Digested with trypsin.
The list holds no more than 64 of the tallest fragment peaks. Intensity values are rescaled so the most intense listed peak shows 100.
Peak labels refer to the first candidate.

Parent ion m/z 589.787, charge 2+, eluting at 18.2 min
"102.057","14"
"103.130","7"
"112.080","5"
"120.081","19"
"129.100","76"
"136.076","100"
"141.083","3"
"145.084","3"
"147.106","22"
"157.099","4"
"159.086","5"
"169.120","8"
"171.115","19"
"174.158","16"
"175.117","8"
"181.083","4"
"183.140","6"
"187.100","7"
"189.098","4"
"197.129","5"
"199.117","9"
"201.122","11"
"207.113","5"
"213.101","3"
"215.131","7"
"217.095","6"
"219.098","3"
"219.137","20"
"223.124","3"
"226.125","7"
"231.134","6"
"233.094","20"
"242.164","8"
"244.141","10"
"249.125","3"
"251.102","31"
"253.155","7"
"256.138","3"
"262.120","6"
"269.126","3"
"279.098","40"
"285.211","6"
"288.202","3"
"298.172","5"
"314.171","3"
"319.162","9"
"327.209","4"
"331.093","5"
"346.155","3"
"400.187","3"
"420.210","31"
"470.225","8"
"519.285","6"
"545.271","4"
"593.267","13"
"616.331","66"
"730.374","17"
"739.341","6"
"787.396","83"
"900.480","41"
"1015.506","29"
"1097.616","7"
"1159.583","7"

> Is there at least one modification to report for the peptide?
No, none.

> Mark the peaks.
- 136.076: Imm-Y
- 197.129: int. PV
- 201.122: int. VT
- 251.102: a2
- 269.126: int. GNP
- 279.098: b2
- 319.162: y3
- 420.210: y4
- 470.225: int. PVTGD
- 616.331: y6
- 730.374: y7
- 787.396: y8
- 900.480: y9
- 1015.506: y10

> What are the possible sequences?
YDIGNPVTGDK (prob. 99%)

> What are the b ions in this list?
b2.

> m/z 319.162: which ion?
m/z 319.162 = y3; the last 3 residues (GDK), charge 1+.

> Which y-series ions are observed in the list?
y3, y4, y6, y7, y8, y9 and y10.

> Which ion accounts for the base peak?
It is Imm-Y at m/z 136.076: the immonium ion of tyrosine.